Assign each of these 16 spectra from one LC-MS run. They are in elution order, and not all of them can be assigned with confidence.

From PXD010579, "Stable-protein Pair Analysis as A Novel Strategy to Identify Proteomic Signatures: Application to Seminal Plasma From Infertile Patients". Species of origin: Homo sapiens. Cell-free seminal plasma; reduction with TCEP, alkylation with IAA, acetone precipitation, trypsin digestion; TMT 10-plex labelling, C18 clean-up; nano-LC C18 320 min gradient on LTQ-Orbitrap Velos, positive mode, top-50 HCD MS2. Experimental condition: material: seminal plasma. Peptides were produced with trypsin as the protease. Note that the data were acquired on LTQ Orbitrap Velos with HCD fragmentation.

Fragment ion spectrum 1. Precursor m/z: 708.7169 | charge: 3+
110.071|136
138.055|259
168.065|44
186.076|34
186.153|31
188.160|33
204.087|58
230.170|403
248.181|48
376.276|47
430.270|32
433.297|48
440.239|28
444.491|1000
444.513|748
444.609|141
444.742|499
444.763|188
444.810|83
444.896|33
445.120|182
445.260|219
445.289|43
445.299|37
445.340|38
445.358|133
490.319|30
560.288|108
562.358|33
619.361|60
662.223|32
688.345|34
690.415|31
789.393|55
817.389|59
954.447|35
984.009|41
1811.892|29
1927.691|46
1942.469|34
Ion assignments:
y1 376.276
y2 490.319
y3 619.361
b2 445.260
b3 560.288
b4 688.345
b5 817.389
b6 954.447
a5 789.393
immonium H 110.071
tag ion 230.170
Interpretation: [TMT6plex]-SQDQEHGHK[TMT6plex]ENK[TMT6plex]
Match confidence: 90%
Other contenders: nothing close
Elemental formula: C81[13C]12H149N24[15N]3O29; Monoisotopic mass: 2123.1328 Da; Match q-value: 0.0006; Precursor neutral mass: 2123.129 Da

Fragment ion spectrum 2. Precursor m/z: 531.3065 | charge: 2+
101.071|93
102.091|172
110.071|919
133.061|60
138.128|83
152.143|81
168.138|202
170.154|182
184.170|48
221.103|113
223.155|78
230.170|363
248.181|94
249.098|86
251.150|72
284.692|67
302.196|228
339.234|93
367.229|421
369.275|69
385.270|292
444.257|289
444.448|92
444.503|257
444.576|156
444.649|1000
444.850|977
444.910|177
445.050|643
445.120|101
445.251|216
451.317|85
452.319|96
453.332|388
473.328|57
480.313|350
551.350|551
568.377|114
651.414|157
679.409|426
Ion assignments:
y1 133.061
b1 367.229
b2 480.313
b3 551.350
b4 679.409
a1 339.234
a2 452.319
a4 651.414
immonium Q 101.071
immonium H 110.071
tag ion 230.170
Interpretation: [TMT6plex]-HLAQHLN
Match confidence: 90%
Other contenders: nothing close
Elemental formula: C44[13C]4H77N14[15N]O12; Monoisotopic mass: 1060.5981 Da; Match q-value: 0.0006; Precursor neutral mass: 1060.598 Da

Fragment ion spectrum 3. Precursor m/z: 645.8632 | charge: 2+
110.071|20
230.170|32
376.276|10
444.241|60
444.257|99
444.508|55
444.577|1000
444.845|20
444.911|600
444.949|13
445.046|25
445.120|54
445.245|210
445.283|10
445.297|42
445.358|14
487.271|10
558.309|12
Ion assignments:
y1 376.276
b3 558.309
immonium H 110.071
tag ion 230.170
Interpretation: [TMT6plex]-AQEYGHK[TMT6plex]
Match confidence: 40%
Other contenders: nothing close
Precursor neutral mass: 1289.712 Da

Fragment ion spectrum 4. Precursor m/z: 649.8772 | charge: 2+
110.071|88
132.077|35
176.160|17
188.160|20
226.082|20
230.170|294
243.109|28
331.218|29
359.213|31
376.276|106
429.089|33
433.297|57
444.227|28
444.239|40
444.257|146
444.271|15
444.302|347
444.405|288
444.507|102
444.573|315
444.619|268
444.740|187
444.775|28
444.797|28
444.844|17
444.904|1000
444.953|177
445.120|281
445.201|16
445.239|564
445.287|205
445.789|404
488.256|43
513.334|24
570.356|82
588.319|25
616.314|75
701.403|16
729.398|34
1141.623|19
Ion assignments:
y1 376.276
y2 433.297
y3 570.356
b1 359.213
b2 488.256
b3 616.314
b4 729.398
a1 331.218
a3 588.319
a4 701.403
immonium H 110.071
tag ion 230.170
Interpretation: [TMT6plex]-EEQIHGK[TMT6plex]
Match confidence: 80%
Other contenders: nothing close
Precursor neutral mass: 1297.740 Da

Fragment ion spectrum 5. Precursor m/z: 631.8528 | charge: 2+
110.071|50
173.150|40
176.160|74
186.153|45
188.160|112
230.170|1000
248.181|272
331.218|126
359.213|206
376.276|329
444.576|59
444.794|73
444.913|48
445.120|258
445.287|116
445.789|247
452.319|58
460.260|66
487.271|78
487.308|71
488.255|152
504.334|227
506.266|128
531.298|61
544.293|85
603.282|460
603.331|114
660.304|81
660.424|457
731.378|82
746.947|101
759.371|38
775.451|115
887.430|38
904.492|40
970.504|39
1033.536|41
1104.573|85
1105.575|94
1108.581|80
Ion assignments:
y1 376.276
y2 504.334
y5 775.451
y6 904.492
b1 359.213
b2 488.255
b5 759.371
b6 887.430
y2-NH3 487.308
a1 331.218
a2 460.260
a5 731.378
tag ion 230.170
Interpretation: [TMT6plex]-EEEAAQK[TMT6plex]
Match confidence: 90%
Other contenders: nothing close
Elemental formula: C48[13C]8H93N11[15N]2O19; Monoisotopic mass: 1261.6920 Da; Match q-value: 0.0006; Precursor neutral mass: 1261.691 Da

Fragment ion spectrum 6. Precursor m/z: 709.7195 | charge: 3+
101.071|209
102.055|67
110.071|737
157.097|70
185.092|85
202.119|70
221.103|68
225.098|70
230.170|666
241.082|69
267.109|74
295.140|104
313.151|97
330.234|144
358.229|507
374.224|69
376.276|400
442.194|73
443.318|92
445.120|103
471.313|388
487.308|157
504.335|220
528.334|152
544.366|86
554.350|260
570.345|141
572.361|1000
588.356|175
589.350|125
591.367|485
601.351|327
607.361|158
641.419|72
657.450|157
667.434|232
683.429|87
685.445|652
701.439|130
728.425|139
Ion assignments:
y1 376.276
y2 504.335
y3 591.367
y4 728.425
b1 358.229
b2 471.313
b3 572.361
b4 685.445
y2-NH3 487.308
b3-H2O 554.350
b4-H2O 667.434
a1 330.234
a2 443.318
a3 544.366
a4 657.450
int. HS 225.098
int. EH 267.109
immonium Q 101.071
immonium E 102.055
immonium H 110.071
tag ion 230.170
Interpretation: [TMT6plex]-QITIP[Oxidation]SQEQEHSQK[TMT6plex]
Match confidence: 65%
Other contenders: nothing close
Precursor neutral mass: 2126.137 Da

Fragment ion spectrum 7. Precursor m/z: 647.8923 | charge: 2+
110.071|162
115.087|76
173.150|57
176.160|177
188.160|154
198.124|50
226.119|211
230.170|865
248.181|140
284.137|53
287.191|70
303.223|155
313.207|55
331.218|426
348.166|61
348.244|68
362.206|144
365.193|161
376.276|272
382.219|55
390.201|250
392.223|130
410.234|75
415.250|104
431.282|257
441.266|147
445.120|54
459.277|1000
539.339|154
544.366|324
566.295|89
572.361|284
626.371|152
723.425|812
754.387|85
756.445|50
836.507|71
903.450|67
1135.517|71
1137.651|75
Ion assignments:
y1 376.276
y2 539.339
y3 626.371
y4 723.425
y5 836.507
b1 331.218
b2 459.277
b3 572.361
b5 756.445
b2-H2O 441.266
a1 303.223
a2 431.282
a3 544.366
tag ion 230.170
Interpretation: [TMT6plex]-TQIPSYK[TMT6plex]
Match confidence: 99%
Other contenders: nothing close
Elemental formula: C54[13C]8H101N11[15N]2O16; Monoisotopic mass: 1293.7698 Da; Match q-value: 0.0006; Precursor neutral mass: 1293.770 Da

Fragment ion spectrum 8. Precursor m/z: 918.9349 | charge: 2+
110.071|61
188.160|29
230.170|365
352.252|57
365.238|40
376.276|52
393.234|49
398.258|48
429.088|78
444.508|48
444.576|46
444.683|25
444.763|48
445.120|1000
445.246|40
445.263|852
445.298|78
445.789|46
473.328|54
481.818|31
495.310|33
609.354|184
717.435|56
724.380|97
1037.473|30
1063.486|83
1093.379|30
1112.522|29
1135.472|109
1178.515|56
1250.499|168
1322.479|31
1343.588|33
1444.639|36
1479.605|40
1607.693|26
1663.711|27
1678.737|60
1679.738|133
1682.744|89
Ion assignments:
y1 376.276
y2 473.328
y4 724.380
y7 1112.522
y9 1343.588
y10 1444.639
b1 393.234
b8 1250.499
a1 365.238
tag ion 230.170
Interpretation: [TMT6plex]-YTAC[Carbamidomethyl]LC[Carbamidomethyl]DDNPK[TMT6plex] plus a sodium ion in place of a proton (+21.982 Da), site not determined
Match confidence: 40%
Other contenders: nothing close
Precursor neutral mass: 1835.855 Da

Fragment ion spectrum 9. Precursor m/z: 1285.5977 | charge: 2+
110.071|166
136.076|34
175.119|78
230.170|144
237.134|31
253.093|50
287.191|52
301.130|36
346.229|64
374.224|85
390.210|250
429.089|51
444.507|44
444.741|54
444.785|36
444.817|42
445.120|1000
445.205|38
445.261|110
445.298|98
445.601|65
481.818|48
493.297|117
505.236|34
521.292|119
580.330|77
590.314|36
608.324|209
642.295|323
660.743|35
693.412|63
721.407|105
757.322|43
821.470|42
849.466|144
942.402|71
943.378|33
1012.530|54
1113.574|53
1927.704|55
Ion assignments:
y1 175.119
y3 390.210
y4 505.236
y5 642.295
y6 757.322
y8 942.402
b1 287.191
b2 374.224
b3 521.292
b4 608.324
b5 721.407
b6 849.466
b7 1012.530
b8 1113.574
b4-H2O 590.314
a2 346.229
a3 493.297
a4 580.330
a5 693.412
a6 821.470
int. HV 237.134
int. DH 253.093
int. YH 301.130
immonium H 110.071
immonium Y 136.076
tag ion 230.170
Interpretation: [TMT6plex]-GSFSIQYTYHVDANDHDQSR via the M+1 peak
Match confidence: 98%
Other contenders: nothing close
Elemental formula: C108[13C]4H162N31[15N]O38; Monoisotopic mass: 2568.1832 Da; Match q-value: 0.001; Precursor neutral mass: 2569.181 Da (M+1 peak)

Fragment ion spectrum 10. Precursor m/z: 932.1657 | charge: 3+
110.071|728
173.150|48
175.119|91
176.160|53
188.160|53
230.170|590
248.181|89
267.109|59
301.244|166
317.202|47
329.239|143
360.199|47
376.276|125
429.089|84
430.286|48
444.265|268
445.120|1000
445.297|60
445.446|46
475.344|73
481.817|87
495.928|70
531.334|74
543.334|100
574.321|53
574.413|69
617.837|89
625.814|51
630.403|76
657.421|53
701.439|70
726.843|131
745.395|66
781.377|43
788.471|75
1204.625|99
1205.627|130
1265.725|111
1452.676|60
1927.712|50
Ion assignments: nothing assigned
Interpretation: no reliable match
Precursor neutral mass: 2793.475 Da

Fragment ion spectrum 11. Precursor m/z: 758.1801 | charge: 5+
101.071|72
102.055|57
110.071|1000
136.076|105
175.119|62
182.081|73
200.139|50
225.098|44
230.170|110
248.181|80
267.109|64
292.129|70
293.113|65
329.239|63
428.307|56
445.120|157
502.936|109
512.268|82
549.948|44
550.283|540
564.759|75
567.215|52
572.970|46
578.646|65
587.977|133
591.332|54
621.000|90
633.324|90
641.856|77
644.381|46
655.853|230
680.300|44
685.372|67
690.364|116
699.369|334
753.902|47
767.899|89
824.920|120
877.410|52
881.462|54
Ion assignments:
y1 182.081
b6 2+ 591.332
b7 2+ 655.853
b8 2+ 699.369
b9 2+ 767.899
b9 3+ 512.268
b10 2+ 824.920
b10 3+ 550.283
b11 2+ 881.462
b11 3+ 587.977
b12 3+ 621.000
y2-H2O 292.129
y2-NH3 293.113
b8-H2O 2+ 690.364
int. SH 225.098
int. EH 267.109
immonium Q 101.071
immonium E 102.055
immonium H 110.071
immonium Y 136.076
tag ion 230.170
Interpretation: [TMT6plex]-YK[TMT6plex]QESSESHNIVITEHEVAQDDHLTQQY
Match confidence: 90%
Other contenders: nothing close
Elemental formula: C158[13C]8H254N42[15N]2O57; Monoisotopic mass: 3785.8539 Da; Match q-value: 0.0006; Precursor neutral mass: 3785.864 Da

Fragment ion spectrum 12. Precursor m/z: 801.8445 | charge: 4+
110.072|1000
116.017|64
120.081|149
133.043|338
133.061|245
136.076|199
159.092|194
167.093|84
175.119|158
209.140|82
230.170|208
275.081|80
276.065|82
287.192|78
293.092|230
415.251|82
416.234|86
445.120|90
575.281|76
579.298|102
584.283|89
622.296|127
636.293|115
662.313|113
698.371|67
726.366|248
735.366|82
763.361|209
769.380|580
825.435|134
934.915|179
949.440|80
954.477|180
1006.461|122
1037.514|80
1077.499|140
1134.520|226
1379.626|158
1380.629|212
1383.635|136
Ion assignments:
y1 133.061
y2 293.092
b1 287.192
b2 415.251
b3 575.281
b4 662.313
b5 763.361
b6 949.440
b7 1006.461
b8 1077.499
b9 1134.520
b10 2+ 636.293
b15 2+ 934.915
y2-H2O 275.081
y2-NH3 276.065
a5 735.366
immonium H 110.072
immonium F 120.081
immonium C(cam) 133.043
immonium Y 136.076
immonium W 159.092
tag ion 230.170
Interpretation: [TMT6plex]-GQC[Carbamidomethyl]STWGAGHFSTFDHHVYDFSGTC[Carbamidomethyl]N
Match confidence: 99%
Other contenders: nothing close
Elemental formula: C137[13C]4H191N38[15N]O44S2; Monoisotopic mass: 3203.3453 Da; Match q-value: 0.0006; Precursor neutral mass: 3203.349 Da

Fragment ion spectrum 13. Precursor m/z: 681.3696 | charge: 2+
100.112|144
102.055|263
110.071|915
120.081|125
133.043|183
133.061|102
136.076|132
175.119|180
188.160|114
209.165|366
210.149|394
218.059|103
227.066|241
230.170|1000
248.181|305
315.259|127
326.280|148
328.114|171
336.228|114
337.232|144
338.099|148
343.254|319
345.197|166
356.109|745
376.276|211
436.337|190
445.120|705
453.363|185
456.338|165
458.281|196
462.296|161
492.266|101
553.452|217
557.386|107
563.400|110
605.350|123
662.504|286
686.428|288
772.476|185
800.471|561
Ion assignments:
y1 133.061
b1 343.254
b2 456.338
b3 557.386
b4 686.428
b5 800.471
a1 315.259
a5 772.476
immonium E 102.055
immonium C(cam) 133.043
tag ion 230.170
Interpretation: [TMT6plex]-ILTENVIC[Carbamidomethyl]GN
Match confidence: 99%
Other contenders: nothing close
Elemental formula: C55[13C]4H101N14[15N]O19S; Monoisotopic mass: 1360.7223 Da; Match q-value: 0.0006; Precursor neutral mass: 1360.725 Da

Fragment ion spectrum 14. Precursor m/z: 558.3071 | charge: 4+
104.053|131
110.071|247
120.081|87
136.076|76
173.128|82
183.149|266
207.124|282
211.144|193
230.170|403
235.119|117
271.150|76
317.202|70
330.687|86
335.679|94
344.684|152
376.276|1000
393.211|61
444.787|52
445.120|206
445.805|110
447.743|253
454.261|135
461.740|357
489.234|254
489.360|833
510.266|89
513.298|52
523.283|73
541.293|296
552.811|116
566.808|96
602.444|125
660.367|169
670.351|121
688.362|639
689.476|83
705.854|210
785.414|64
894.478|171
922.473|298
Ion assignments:
y1 376.276
y2 489.360
y3 602.444
y4 689.476
b1 317.202
b2 454.261
b3 541.293
b3 2+ 271.150
b4 688.362
b4 2+ 344.684
b5 785.414
b5 2+ 393.211
b6 922.473
b6 2+ 461.740
b7 2+ 510.266
b8 2+ 566.808
b10 2+ 705.854
b3-H2O 523.283
b4-H2O 670.351
b4-H2O 2+ 335.679
a3 513.298
a4 660.367
a6 894.478
int. PL-CO 183.149
int. PH-CO 207.124
int. PL 211.144
int. PH 235.119
int. PLYD 489.234
immonium M 104.053
immonium H 110.071
immonium F 120.081
immonium Y 136.076
tag ion 230.170
Interpretation: [TMT6plex]-SHSFPHPLYDMSLLK[TMT6plex]
Match confidence: 99%
Other contenders: nothing close
Elemental formula: C98[13C]8H162N22[15N]2O26S; Monoisotopic mass: 2229.2022 Da; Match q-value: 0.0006; Precursor neutral mass: 2229.199 Da

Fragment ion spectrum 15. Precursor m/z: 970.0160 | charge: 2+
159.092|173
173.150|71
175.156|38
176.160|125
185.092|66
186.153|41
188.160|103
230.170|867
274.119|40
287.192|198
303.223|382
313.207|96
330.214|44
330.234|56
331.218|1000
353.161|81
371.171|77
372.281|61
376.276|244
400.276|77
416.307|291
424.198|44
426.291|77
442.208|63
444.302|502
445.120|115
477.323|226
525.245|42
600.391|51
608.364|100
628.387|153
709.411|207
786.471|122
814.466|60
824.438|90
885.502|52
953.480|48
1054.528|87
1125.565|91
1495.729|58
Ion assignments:
y1 376.276
y2 477.323
y3 608.364
y4 709.411
y5 824.438
y6 953.480
y7 1054.528
y8 1125.565
y11 1495.729
b1 331.218
b2 444.302
b4 628.387
b5 814.466
b6 885.502
b2-H2O 426.291
a1 303.223
a2 416.307
a4 600.391
a5 786.471
int. PS 185.092
int. SW 274.119
int. PSW-H2O 353.161
int. PSW 371.171
int. PSWA 442.208
immonium W 159.092
tag ion 230.170
Interpretation: [TMT6plex]-TLPSWATEDTMTK[TMT6plex]
Match confidence: 99%
Other contenders: nothing close
Elemental formula: C80[13C]8H141N17[15N]2O27S; Monoisotopic mass: 1938.0174 Da; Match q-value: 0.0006; Precursor neutral mass: 1938.017 Da

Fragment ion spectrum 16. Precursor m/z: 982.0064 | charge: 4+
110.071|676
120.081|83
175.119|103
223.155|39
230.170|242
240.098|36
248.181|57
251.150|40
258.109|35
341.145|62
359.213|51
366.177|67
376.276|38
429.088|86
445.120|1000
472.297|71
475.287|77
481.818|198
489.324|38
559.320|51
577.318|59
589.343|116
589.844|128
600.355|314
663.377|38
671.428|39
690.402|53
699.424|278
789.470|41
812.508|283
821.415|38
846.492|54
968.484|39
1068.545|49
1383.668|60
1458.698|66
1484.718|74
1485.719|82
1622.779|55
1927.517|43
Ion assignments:
y1 175.119
y9 1068.545
y11 1383.668
y12 1484.718
b1 359.213
b2 472.297
b3 600.355
b4 699.424
b5 812.508
b6 2+ 475.287
b8 2+ 589.343
a4 671.428
int. LH-CO 223.155
int. LH 251.150
int. HID 366.177
immonium H 110.071
immonium F 120.081
tag ion 230.170
b8 2+ iso1 589.844
y12 iso1 1485.719
Interpretation: [TMT6plex]-ELQVLHIDFLNQDNAVSHHTWEFQTSSPVFR via the M+1 peak
Match confidence: 80%
Other contenders: nothing close
Precursor neutral mass: 3923.996 Da (M+1 peak)